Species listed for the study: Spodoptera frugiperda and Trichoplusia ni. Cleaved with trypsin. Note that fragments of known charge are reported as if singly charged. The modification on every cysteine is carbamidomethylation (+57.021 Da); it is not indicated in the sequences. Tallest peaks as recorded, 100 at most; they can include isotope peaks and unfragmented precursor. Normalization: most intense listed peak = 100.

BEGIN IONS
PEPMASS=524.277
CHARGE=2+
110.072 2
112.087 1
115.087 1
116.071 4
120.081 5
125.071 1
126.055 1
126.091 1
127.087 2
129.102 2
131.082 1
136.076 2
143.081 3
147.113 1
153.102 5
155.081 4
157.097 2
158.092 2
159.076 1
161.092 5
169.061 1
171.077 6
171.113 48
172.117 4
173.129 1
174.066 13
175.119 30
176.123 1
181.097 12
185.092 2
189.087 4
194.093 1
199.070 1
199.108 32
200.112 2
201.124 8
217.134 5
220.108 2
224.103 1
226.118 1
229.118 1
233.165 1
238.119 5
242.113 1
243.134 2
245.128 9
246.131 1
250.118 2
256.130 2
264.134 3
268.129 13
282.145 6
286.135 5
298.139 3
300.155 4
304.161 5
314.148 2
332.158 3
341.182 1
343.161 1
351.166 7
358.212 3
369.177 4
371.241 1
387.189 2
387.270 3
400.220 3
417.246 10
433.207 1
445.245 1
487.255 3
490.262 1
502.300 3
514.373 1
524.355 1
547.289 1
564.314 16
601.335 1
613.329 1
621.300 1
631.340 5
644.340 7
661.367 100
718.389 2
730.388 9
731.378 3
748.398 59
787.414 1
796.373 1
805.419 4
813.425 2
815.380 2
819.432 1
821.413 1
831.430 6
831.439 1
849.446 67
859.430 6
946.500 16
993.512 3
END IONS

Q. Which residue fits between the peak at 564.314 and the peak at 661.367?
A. A gap of 97.053 fits proline (P), residue mass 97.053.

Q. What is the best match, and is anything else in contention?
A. TPTSPFIER, probability 99%

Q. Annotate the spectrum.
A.
mz,ion
175.119,y1
304.161,y2
417.246,y3
564.314,y4
661.367,y5
748.398,y6
849.446,y7
946.500,y8
199.108,b2
300.155,b3
387.189,b4
158.092,y1-NH3
400.220,y3-NH3
547.289,y4-NH3
644.340,y5-NH3
730.388,y6-H2O
731.378,y6-NH3
831.439,y7-H2O
181.097,b2-H2O
282.145,b3-H2O
369.177,b4-H2O
171.113,a2
157.097,internal-SP-CO
161.092,internal-TS-CO
171.077,internal-TS-H2O
185.092,internal-SP
189.087,internal-TS
217.134,internal-PF-CO
243.134,internal-IE
245.128,internal-PF
314.148,internal-SPF-H2O
332.158,internal-SPF
358.212,internal-PFI
433.207,internal-TSPF
445.245,internal-SPFI
487.255,internal-PFIE
112.087,imm. R-NH3
120.081,imm. F
172.117,a2 isotope
176.123,y1 isotope
200.112,b2 isotope
246.131,internal-PF isotope

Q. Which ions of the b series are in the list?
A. b2, b3 and b4.

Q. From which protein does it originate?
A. Probable arginine--tRNA ligase, cytoplasmic (LOC118271999, A0A9R0D8B4, Spodoptera frugiperda), residues 167 to 175 (shared; other genes: 1).

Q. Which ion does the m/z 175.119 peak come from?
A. Assignment for m/z 175.119: y1, i.e. the last residue (R), charge 1+.